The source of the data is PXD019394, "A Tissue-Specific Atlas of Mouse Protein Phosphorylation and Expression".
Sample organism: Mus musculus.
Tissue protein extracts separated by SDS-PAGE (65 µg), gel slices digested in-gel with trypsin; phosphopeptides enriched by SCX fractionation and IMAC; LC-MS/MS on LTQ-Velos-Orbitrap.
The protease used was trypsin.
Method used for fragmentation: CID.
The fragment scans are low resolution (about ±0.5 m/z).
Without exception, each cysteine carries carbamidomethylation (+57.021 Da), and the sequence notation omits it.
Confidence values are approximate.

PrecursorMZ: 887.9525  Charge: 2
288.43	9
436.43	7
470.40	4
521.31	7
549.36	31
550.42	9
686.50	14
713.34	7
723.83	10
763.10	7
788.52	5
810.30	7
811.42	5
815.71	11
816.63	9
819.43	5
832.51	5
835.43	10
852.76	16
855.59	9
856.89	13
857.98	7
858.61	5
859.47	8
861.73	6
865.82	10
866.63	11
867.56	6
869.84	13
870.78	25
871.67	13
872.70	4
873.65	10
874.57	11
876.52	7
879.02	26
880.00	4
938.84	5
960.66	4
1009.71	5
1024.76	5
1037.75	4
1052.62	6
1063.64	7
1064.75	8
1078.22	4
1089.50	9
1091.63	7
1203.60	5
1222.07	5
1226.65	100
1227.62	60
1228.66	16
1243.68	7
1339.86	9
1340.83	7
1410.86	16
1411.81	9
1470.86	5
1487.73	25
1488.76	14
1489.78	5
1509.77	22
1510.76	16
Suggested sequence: HQVALPGQEEPWDIR (0.90)
Molecular formula: C79H119N23O24 | Monoisotopic mass: 1773.8798 Da | Mass error: +6.0 ppm | Neutral mass: 1773.890 Da
Explained peaks: 288.43 = y2 +IR; 686.50 = y5 +PWD; 815.71 = y6 +E; 1226.65 = y10; 1339.86 = y11 +L; 1410.86 = y12 +A; 1509.77 = y13 +V; 819.43 = y14²⁺ +Q; 436.43 = b4; 549.36 = b5 +L; 960.66 = b9; 1089.50 = b10 +E; 1487.73 = b13 +PWD; 1470.86 = b13-NH3; 521.31 = a5; 879.02 = p-H2O²⁺; 550.42 = b5 iso1; 1227.62 = y10 iso1; 1340.83 = y11 iso1; 1411.81 = y12 iso1; 1488.76 = b13 iso1; 1510.76 = y13 iso1